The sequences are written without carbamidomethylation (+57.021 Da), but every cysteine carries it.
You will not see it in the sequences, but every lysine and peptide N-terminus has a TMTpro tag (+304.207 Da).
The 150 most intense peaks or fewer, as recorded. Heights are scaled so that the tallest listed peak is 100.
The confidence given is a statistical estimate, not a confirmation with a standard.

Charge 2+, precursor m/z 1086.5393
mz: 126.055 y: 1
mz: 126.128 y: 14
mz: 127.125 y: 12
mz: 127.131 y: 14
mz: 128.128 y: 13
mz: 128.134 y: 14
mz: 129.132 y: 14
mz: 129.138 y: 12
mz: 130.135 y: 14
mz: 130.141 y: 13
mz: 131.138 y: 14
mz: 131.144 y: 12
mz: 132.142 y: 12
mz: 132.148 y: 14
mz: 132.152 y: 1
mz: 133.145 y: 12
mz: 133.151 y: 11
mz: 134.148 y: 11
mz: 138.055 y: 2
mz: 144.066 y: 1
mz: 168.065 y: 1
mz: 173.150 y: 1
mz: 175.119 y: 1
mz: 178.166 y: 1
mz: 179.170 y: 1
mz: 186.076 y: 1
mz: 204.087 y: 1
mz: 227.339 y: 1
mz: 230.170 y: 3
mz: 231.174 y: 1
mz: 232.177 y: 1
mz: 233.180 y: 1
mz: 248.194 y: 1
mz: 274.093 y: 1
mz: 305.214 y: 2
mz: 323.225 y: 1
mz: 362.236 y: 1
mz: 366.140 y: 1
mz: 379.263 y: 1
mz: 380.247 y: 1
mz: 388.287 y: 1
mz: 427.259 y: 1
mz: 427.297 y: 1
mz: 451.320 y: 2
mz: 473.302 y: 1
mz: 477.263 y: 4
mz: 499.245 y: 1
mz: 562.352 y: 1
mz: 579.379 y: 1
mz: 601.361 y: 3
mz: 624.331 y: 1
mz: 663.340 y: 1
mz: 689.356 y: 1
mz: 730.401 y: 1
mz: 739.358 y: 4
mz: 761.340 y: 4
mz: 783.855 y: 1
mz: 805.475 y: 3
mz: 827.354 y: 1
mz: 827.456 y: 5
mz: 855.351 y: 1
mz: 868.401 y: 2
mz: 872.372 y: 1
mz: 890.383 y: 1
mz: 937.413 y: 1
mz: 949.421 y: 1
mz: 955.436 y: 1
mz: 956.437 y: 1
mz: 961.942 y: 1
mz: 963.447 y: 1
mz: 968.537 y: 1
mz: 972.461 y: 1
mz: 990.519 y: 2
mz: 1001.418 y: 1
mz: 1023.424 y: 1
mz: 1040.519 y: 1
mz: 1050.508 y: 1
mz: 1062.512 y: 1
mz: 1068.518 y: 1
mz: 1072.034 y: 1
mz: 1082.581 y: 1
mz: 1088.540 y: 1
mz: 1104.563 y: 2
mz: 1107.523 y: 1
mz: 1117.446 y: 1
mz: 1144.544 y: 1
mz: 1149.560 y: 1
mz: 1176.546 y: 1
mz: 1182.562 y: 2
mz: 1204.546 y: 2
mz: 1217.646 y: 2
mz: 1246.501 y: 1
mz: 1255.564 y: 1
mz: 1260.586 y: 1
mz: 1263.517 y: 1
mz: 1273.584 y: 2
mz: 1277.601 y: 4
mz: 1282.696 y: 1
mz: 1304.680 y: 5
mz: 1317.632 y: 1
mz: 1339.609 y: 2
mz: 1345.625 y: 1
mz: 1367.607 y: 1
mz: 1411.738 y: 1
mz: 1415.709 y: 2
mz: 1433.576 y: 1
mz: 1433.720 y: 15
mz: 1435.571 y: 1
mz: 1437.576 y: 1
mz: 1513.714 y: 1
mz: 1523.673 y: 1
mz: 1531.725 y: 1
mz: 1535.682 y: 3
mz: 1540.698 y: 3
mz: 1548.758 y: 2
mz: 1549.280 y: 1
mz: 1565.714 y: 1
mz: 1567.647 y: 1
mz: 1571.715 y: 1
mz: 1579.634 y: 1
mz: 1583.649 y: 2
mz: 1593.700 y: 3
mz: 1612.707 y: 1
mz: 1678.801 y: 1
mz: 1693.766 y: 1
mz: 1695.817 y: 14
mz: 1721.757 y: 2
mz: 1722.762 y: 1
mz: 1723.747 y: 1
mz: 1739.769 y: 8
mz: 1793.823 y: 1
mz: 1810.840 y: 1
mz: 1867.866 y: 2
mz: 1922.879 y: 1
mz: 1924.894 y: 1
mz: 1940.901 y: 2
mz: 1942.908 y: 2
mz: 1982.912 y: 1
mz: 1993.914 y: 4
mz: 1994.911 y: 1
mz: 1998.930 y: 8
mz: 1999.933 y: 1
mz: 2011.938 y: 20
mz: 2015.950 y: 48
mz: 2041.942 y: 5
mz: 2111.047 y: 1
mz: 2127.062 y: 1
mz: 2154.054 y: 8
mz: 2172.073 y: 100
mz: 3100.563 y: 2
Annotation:
- tag reporter, 126.128
- tag reporter, 127.125
- tag reporter, 127.131
- tag reporter, 128.128
- tag reporter, 128.134
- tag reporter, 129.132
- tag reporter, 129.138
- tag reporter, 130.135
- tag reporter, 130.141
- tag reporter, 131.138
- tag reporter, 131.144
- tag reporter, 132.142
- tag reporter, 132.148
- tag reporter, 132.152
- tag reporter, 133.145
- tag reporter, 133.151
- tag reporter, 134.148
- cleaved tag, 305.214
- b1, 362.236
- y1, 451.320
- b2, 477.263
- y2-NH3, 562.352
- y2, 579.379
- b3, 624.331
- y3, 730.401
- b4, 739.358
- y4, 827.456
- b5, 868.401
- b6, 955.436
- b6 13C, 956.437
- y5, 990.519
- a7, 1040.519
- b7-H2O, 1050.508
- b7, 1068.518
- y6, 1104.563
- b8, 1182.562
- y7, 1217.646
- y8, 1304.680
- a9, 1317.632
- b9, 1345.625
- y9-H2O, 1415.709
- y9, 1433.720
- y10-NH3, 1531.725
- y10, 1548.758
- a11, 1565.714
- b11, 1593.700
- y11-NH3, 1678.801
- a12, 1693.766
- y11, 1695.817
- b12, 1721.757
- b12 13C, 1722.762
- y12-NH3, 1793.823
- y12, 1810.840
- precursor, 2172.073
Putative peptide: GDFDESLNYPEQK plus a sodium ion in place of a proton (+21.982 Da), site not determined
How sure: very likely, 90%
Protein's organism: Rattus norvegicus | Measured neutral mass: 2171.064 Da

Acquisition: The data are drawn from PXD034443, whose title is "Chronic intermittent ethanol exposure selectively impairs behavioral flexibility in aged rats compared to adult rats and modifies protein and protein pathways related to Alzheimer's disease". Sample species: Rattus norvegicus. Sample conditions: material: hippocampus; time: young adult (8 weeks old at start); tmt mix: ethanol gavage and water gavage rats; fraction: 14. Proteins were subjected to digestion with trypsin. The mass spectrometer was Q Exactive HF.